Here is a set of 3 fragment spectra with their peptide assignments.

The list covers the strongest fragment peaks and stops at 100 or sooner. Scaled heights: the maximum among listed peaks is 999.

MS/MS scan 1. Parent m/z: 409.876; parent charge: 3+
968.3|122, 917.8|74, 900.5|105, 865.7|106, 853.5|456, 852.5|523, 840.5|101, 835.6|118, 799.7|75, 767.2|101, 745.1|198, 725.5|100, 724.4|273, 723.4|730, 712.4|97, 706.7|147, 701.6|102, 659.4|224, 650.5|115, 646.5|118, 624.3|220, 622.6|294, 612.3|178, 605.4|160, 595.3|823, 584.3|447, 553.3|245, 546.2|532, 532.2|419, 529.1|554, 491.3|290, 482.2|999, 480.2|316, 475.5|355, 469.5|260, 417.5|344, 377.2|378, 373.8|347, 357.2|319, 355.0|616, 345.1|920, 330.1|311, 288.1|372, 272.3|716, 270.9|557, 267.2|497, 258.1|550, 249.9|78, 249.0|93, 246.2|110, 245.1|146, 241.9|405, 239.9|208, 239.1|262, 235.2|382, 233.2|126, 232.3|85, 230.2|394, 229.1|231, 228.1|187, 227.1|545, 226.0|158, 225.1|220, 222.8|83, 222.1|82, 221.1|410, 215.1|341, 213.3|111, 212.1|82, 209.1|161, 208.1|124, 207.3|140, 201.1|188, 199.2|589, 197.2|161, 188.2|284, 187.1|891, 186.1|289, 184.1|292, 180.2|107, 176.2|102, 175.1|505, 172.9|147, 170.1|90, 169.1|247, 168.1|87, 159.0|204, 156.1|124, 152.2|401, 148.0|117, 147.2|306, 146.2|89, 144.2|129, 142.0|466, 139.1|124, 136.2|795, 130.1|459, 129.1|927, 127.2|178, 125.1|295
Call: MSADAAAGAPLPR
Estimated confidence: fairly high
Ion assignments: y1 (175.1), b2-H2O (201.1), y2 (272.3), b9++ (373.8), y8++ (377.2), y4 (482.2), y5 (553.3)

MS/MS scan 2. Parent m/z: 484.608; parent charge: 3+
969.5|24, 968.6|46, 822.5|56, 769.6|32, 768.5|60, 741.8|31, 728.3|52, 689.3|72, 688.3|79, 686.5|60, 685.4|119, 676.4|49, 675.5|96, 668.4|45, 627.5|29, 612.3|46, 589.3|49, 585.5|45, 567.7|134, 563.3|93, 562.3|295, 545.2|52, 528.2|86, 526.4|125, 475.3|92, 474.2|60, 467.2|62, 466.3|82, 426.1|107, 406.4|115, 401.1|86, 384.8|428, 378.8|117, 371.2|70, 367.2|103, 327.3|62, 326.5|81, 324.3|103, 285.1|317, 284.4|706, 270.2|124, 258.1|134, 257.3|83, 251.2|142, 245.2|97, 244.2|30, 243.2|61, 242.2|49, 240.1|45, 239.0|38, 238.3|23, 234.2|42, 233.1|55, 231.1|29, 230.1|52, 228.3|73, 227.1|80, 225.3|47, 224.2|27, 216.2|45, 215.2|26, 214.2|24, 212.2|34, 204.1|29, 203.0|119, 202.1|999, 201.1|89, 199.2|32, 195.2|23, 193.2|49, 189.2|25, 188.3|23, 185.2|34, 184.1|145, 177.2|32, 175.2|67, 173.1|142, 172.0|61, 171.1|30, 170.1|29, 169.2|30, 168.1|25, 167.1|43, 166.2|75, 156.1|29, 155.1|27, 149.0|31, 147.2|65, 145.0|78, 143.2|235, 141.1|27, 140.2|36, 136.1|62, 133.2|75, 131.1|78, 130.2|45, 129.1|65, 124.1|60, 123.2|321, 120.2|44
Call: LSISTQFLSSLQK
Estimated confidence: fairly high
Ion assignments: imm F (120.2), y1 (147.2), a2 (173.1), b2 (201.1), y2-H2O (257.3), y4 (475.3), y9++ (526.4), y5 (562.3), y5 isotope (563.3), y6 (675.5), y6 isotope (676.4), y7 (822.5)

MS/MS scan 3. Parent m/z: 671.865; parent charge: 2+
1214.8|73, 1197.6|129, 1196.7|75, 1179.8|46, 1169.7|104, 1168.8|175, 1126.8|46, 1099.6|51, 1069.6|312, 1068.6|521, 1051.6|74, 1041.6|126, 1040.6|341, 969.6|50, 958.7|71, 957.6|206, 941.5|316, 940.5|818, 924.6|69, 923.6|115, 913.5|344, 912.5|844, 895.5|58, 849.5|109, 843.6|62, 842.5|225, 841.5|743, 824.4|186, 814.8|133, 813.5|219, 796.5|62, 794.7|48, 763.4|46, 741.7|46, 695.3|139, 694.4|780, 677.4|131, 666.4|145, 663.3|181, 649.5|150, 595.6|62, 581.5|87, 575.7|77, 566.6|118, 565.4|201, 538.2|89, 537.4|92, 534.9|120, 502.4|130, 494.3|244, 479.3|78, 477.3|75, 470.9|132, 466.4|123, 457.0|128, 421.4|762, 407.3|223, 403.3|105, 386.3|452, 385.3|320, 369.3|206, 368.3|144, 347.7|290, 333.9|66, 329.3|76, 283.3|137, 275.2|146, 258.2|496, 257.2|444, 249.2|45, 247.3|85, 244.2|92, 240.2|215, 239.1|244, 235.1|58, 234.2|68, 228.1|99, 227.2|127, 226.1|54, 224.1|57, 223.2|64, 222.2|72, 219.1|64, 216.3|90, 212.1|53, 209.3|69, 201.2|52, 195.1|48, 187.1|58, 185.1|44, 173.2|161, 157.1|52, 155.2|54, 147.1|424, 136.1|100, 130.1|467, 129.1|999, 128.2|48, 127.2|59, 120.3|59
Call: SRIHAEFVQQK
Estimated confidence: high
Ion assignments: imm F (120.3), y1-H2O (129.1), y1 (147.1), a2 (216.3), b2-H2O (226.1), b2-NH3 (227.2), b2 (244.2), y2-H2O (257.2), y2 (275.2), b5++ (283.3), a3 (329.3), b6++ (347.7), y3-H2O (385.3), y3-NH3 (386.3), y3 (403.3), b7++ (421.4), a4 (466.4), b8++ (470.9), b4-NH3 (477.3), b4 (494.3), y4 (502.4), b9++ (534.9), b5 (565.4), y5 (649.5), a6 (666.4), b6-NH3 (677.4), b6 (694.4), b6 isotope (695.3), b7-NH3 (824.4), b7 (841.5), b7 isotope (842.5), y7 (849.5), b8-NH3 (923.6), b8-NH3 isotope (924.6), b8 (940.5), b8 isotope (941.5), y8-NH3 (969.6), b9-NH3 (1051.6), b9 (1068.6), b9 isotope (1069.6), y9 (1099.6), b10 (1196.7)

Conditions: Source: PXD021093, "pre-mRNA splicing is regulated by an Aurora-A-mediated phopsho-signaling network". The sample originates from Homo sapiens. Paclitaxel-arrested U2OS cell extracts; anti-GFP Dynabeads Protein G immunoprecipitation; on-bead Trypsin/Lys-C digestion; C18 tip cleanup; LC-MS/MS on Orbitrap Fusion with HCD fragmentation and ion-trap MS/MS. Digest: trypsin. Instrument | Orbitrap Fusion. Fragment tolerance: 0.5 m/z.